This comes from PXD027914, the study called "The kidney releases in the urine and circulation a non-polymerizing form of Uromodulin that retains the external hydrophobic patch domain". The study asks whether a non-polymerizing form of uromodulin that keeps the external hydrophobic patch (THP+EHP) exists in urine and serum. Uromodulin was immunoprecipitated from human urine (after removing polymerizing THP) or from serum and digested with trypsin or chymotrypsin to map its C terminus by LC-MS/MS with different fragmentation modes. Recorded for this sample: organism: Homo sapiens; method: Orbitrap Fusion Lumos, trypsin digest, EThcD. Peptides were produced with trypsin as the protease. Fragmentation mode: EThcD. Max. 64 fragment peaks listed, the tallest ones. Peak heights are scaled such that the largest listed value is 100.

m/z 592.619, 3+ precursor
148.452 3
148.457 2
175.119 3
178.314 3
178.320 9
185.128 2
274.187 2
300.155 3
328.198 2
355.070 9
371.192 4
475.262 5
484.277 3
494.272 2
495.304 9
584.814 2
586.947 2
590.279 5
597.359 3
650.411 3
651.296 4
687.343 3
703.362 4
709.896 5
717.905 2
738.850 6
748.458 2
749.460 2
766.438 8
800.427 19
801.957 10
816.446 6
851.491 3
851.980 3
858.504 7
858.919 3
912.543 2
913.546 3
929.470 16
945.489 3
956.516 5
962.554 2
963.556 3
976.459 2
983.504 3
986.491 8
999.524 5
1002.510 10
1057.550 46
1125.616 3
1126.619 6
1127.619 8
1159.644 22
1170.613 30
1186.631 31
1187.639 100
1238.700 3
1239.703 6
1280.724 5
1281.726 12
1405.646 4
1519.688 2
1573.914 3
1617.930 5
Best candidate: DAIADSGLSEDQVSNVR
Reliability: fairly high
Lower-ranked matches: none in contention
Calculated monoisotopic mass: 1774.8333 Da; Matched intensity: 7%; Bonds covered: 7 of 16; Precursor neutral mass: 1774.835 Da; Order not shown by the fragments: D1-I3, D5-S6, G7-E10, D11-V13, S14-N15
Labelled peaks:
148.452 3 ?
148.457 2 ?
175.119 3 y1
178.314 3 ?
178.320 9 ?
185.128 2 ?
274.187 2 y2
300.155 3 b3
328.198 2 ?
355.070 9 ?
371.192 4 b4
475.262 5 y4
484.277 3 ?
494.272 2 ?
495.304 9 ?
584.814 2 ?
586.947 2 p-NH3+++
590.279 5 c6
597.359 3 ?
650.411 3 ?
651.296 4 ?
687.343 3 ?
703.362 4 ?
709.896 5 ?
717.905 2 ?
738.850 6 y14++
748.458 2 ?
749.460 2 ?
766.438 8 ?
800.427 19 ?
801.957 10 ?
816.446 6 ?
851.491 3 ?
851.980 3 ?
858.504 7 ?
858.919 3 ?
912.543 2 ?
913.546 3 ?
929.470 16 ?
945.489 3 ?
956.516 5 ?
962.554 2 ?
963.556 3 ?
976.459 2 c10
983.504 3 ?
986.491 8 ?
999.524 5 ?
1002.510 10 ?
1057.550 46 ?
1125.616 3 ?
1126.619 6 ?
1127.619 8 ?
1159.644 22 ?
1170.613 30 ?
1186.631 31 ?
1187.639 100 ?
1238.700 3 ?
1239.703 6 ?
1280.724 5 ?
1281.726 12 ?
1405.646 4 y13
1519.688 2 c15
1573.914 3 ?
1617.930 5 ?